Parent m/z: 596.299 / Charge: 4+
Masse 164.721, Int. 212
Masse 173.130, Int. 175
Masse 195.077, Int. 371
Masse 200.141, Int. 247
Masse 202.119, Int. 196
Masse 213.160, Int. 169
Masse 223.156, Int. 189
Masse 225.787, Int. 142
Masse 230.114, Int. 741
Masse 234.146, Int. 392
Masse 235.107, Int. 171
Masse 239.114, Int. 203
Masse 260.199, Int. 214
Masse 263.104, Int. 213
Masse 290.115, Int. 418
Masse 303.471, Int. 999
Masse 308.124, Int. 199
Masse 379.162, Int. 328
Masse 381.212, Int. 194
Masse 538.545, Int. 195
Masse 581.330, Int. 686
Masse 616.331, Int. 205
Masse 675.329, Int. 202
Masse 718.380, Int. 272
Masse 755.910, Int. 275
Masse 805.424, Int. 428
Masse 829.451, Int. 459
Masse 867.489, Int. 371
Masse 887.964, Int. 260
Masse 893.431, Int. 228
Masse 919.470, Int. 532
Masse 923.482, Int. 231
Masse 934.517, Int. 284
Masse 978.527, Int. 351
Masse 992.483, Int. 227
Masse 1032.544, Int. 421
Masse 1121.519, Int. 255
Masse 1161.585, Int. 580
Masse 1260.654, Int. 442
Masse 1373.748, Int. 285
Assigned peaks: 234.146 is y2 +SK | 381.212 is y3 +F | 581.330 is y5 +SL | 718.380 is y6 +H | 805.424 is y7 +S | 919.470 is y8 +N | 1032.544 is y9 +I | 1161.585 is y10 +E | 1260.654 is y11 +V | 1373.748 is y12 +L | 755.910 is y13++ +H | 887.964 is y15++ +YT | 923.482 is y16++ +A | 230.114 is b2 +TQ | 992.483 is b18-H2O++ | 202.119 is a2 | 213.160 is int LV | 235.107 is int YA | 239.114 is int TH | 290.115 is int GSY-H2O | 308.124 is int GSY | 379.162 is int GSYA
Leading candidate: TQGSYAYTHLVEINSHSLFSK (prob. 0.99)
Modifications: none | Formula: C107H160N28O34 | Share of listed intensity explained: 59% | Bond coverage: 14 of 20 | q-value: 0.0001 | From protein: LD24646p (pch2, Q8SX76) | Residues: 194-214 | Organism: Drosophila melanogaster | Observed mass: 2381.167 Da

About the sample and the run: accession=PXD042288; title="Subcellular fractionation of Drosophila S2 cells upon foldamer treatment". The sample was obtained from Drosophila melanogaster. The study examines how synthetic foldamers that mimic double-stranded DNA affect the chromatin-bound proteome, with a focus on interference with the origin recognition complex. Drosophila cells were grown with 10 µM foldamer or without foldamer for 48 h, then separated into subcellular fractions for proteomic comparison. Sample details: material: cultured cells; medium: Schneider's Drosophila medium; time: 48 h. Protease used: trypsin. Mass spectrometer Q Exactive HF, fragmentation HCD.